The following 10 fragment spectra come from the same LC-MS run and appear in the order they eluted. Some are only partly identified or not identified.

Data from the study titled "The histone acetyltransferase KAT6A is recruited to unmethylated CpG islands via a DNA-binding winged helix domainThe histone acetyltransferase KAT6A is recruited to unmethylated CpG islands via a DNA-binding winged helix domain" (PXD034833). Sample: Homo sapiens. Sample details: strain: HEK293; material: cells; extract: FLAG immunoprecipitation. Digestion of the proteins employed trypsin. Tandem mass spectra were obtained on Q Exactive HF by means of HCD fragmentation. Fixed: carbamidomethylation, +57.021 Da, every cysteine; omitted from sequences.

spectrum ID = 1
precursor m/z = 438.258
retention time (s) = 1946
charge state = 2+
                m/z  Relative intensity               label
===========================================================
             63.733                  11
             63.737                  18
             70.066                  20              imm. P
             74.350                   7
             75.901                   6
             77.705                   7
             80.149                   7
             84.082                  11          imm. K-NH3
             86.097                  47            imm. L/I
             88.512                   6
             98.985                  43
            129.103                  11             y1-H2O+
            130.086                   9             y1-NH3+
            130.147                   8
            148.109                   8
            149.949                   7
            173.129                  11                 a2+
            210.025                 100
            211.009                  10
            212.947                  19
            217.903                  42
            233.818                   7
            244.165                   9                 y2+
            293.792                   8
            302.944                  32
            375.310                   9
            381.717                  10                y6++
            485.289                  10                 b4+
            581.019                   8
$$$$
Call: LSQRFPK
Conf.: 45%
Alternatives: anything else, probability 55%

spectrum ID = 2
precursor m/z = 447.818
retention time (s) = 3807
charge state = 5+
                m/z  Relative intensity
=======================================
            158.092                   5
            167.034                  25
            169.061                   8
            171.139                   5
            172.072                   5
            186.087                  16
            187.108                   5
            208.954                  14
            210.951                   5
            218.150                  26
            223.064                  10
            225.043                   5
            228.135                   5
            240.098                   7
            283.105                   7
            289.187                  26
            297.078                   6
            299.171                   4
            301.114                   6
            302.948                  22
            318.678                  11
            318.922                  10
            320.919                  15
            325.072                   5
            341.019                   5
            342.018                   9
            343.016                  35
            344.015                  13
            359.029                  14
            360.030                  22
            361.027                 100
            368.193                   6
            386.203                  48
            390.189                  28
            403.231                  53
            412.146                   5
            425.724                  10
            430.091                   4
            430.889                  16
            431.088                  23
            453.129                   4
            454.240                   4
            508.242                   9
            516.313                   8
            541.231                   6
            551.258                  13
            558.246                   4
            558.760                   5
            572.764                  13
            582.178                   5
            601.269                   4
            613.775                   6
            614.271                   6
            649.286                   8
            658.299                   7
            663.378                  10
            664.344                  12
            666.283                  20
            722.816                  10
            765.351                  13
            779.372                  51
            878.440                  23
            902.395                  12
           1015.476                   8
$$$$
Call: unidentified

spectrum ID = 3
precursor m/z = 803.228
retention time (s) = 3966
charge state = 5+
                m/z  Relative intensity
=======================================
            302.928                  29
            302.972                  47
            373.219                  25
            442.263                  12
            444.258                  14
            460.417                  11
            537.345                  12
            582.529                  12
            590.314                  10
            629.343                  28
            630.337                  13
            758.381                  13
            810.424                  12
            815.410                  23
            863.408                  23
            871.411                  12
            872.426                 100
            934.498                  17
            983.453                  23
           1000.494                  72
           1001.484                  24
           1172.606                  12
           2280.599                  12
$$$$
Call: no peptide assigned

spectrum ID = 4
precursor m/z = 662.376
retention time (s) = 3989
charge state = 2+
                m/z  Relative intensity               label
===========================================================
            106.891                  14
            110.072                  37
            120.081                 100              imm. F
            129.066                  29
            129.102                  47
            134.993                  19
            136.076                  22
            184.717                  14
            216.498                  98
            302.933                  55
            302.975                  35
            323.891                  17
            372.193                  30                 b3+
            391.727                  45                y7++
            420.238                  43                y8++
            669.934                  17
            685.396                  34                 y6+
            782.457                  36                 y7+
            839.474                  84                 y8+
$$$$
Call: [Gln->pyro-Glu]-QIFIGPPDIKGR
Conf.: 90%

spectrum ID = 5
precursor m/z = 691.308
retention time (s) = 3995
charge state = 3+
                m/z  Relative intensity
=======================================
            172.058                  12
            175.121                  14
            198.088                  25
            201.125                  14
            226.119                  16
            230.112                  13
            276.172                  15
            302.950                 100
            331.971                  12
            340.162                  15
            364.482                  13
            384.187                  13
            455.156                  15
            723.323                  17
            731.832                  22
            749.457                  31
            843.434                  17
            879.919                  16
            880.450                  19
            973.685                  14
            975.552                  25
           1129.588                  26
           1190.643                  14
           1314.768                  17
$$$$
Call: no reliable match

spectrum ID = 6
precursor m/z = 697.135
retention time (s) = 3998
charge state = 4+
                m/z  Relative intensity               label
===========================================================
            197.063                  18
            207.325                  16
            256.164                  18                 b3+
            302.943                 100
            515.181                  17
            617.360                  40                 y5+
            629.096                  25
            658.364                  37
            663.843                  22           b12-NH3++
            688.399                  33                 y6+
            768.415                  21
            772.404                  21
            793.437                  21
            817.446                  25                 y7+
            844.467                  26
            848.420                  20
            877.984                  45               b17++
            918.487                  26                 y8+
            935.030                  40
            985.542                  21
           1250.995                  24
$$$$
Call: GVVEVTHDLQKHLAGLGLTEAIDKNK
Conf.: 60%
Alternatives: anything else, probability 40%

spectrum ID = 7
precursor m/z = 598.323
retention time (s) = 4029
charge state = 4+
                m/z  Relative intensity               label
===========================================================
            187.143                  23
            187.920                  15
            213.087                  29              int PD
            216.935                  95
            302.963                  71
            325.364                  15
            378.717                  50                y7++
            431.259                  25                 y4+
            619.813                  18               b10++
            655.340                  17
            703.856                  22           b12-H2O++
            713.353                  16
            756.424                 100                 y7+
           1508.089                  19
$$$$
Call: KNTDKNYLNFVSPLPDIVGQK
Conf.: 60%
Alternatives: anything else, probability 40%

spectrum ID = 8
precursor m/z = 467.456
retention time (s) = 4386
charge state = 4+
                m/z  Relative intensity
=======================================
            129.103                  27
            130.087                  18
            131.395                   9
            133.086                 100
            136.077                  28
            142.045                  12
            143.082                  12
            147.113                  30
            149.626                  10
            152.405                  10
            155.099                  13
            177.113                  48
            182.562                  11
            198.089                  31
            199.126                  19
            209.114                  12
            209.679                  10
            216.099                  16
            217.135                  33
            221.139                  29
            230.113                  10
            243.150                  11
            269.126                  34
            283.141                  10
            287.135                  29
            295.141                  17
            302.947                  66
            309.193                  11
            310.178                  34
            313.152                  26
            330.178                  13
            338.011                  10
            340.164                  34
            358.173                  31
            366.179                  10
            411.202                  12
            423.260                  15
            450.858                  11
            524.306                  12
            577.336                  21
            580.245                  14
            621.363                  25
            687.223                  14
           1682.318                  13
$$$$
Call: not identified

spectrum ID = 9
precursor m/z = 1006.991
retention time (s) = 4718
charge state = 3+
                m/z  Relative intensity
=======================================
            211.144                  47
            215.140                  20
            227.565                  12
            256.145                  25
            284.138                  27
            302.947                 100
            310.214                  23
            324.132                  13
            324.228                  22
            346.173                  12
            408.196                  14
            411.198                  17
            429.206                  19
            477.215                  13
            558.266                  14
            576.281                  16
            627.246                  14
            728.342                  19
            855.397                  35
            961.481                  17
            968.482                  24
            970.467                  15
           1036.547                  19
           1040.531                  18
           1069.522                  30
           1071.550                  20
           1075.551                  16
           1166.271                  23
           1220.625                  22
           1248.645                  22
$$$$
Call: no confident match

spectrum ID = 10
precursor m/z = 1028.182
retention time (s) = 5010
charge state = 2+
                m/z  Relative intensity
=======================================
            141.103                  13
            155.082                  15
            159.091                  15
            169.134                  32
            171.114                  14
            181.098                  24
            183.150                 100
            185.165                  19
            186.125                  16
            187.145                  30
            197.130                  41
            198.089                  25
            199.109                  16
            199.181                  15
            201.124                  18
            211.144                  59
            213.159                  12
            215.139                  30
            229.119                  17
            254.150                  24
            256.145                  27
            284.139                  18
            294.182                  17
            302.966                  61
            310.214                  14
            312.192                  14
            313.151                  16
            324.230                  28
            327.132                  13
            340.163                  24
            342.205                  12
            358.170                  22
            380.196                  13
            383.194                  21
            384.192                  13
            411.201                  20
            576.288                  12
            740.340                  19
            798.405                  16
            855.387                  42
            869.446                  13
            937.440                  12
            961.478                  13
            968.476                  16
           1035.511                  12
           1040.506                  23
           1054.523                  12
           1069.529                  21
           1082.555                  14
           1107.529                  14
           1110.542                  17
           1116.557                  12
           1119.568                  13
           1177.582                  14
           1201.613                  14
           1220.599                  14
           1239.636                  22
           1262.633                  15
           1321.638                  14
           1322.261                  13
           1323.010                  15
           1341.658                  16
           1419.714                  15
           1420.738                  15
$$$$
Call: no peptide assigned